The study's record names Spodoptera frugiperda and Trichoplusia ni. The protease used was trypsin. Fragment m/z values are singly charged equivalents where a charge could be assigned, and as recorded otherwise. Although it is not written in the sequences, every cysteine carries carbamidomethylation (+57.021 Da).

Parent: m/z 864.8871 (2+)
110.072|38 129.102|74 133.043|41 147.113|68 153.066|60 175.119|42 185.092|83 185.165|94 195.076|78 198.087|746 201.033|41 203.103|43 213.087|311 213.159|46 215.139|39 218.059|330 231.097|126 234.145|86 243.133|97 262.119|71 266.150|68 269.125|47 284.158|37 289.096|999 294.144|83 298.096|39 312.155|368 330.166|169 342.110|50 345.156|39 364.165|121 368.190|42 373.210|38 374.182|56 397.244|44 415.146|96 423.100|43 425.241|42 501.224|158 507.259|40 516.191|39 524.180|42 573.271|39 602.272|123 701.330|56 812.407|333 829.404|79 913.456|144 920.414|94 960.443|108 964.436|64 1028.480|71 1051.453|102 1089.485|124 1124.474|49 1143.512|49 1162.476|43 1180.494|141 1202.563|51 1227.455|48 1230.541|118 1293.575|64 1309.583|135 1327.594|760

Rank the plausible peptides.
1) GCALPSDDTPLTHCGK | confident

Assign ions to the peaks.
m/z 110.072: Imm-H
m/z 129.102: y1-18
m/z 133.043: Imm-C(cam)
m/z 147.113: y1
m/z 185.092: int PS
m/z 215.139: int LT
m/z 218.059: b2
m/z 289.096: b3
m/z 298.096: int HC
m/z 364.165: y3
m/z 415.146: int PSDD
m/z 501.224: y4
m/z 516.191: int PSDDT
m/z 602.272: y5
m/z 812.407: y7
m/z 913.456: y8
m/z 1028.480: y9
m/z 1143.512: y10
m/z 1230.541: y11
m/z 1309.583: y12-18
m/z 1327.594: y12

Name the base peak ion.
The peak at m/z 289.096 belongs to b3, i.e. the first 3 residues (GCA), charge 1+.

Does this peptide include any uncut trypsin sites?
No missed cleavages.

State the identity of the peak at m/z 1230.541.
Peak m/z 1230.541 -> y11: the last 11 residues (SDDTPLTHCGK), charge 1+.

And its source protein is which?
ubiquitinyl hydrolase 1 (LOC118274484, A0A9R0DTM8, Spodoptera frugiperda), residues 1279 to 1294.